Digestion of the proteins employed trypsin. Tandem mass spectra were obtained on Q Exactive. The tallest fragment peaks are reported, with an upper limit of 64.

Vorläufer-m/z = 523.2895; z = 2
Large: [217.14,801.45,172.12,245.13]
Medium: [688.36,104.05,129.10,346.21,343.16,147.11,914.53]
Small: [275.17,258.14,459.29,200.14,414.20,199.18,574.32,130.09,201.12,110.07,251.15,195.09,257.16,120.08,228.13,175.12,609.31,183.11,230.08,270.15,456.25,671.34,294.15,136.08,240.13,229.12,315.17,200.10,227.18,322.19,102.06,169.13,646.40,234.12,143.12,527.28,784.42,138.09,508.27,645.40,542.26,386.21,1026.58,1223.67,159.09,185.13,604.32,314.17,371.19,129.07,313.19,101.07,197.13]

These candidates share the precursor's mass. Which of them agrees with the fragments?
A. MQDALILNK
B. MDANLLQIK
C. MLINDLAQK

Option C, MLINDLAQK.

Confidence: 99%
What each peak is: 101.07 Q immonium | 104.05 M immonium | 129.10 y1-18 | 130.09 y1-17 | 147.11 y1 | 185.13 int. LA | 199.18 int. LI-28 | 200.10 int. AQ | 200.14 int. IN-28 | 201.12 int. DL-28 | 217.14 a2 | 227.18 int. LI | 228.13 int. IN | 229.12 int. DL | 230.08 int. ND | 245.13 b2 | 257.16 y2-18 | 258.14 y2-17 | 275.17 y2 | 313.19 int. LAQ | 343.16 int. IND | 346.21 y3 | 414.20 int. NDLA | 456.25 int. LIND | 459.29 y4 | 574.32 y5 | 671.34 y6-17 | 688.36 y6 | 784.42 y7-17 | 801.45 y7 | 914.53 y8